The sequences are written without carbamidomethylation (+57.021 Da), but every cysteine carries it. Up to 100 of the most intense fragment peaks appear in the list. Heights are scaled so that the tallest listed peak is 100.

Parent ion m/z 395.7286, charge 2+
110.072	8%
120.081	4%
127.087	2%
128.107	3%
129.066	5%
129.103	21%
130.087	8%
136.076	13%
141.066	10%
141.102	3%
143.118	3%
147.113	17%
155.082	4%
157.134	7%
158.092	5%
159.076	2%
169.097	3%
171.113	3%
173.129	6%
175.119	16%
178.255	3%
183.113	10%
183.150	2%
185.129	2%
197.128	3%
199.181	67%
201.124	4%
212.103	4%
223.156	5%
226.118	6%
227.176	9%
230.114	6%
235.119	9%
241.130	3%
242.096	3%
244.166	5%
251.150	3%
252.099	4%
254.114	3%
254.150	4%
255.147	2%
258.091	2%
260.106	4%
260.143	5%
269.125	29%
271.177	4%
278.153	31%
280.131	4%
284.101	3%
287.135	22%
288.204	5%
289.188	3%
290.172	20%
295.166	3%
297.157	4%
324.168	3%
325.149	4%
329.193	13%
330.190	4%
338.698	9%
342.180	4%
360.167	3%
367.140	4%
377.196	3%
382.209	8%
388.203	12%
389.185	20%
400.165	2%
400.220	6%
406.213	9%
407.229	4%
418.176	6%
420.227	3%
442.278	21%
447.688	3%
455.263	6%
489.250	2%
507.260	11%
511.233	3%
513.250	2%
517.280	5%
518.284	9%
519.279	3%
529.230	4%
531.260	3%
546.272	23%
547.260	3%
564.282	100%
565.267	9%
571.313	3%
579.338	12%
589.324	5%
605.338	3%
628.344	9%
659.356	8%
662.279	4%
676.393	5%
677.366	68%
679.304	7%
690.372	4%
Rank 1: ILGTQMK (99%)
Modified residues: none
Elemental formula: C34H63N9O10S
Calculated monoisotopic mass: 789.4419 Da
Error: +1.0 ppm
Intensity explained: 57%
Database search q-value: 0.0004
Marked peaks:
129.103,y1-H2O
130.087,y1-NH3
141.066,int. GT-H2O
143.118,int. LG-CO
147.113,y1
159.076,int. GT
171.113,int. LG
199.181,a2
212.103,int. TQ-H2O
227.176,b2
230.114,int. TQ
260.106,int. QM
260.143,y2-H2O
269.125,int. GTQ-H2O
278.153,y2
287.135,int. GTQ
388.203,y3-H2O
389.185,y3-NH3
400.220,int. LGTQ
406.213,y3
418.176,int. GTQM
489.250,y4-H2O
507.260,y4
546.272,y5-H2O
547.260,y5-NH3
564.282,y5
659.356,y6-H2O
677.366,y6
Likely also present: LPHLGPR, charge 2, m/z 395.24; its peaks: y1 175.119, y3 329.193, y4 442.278, y5 579.338, y6 676.393

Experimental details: The sample was prepared from Moorella thermoacetica ATCC 39073. Digestion was done with trypsin. MS instrument: Orbitrap Fusion Lumos | fragmentation: HCD.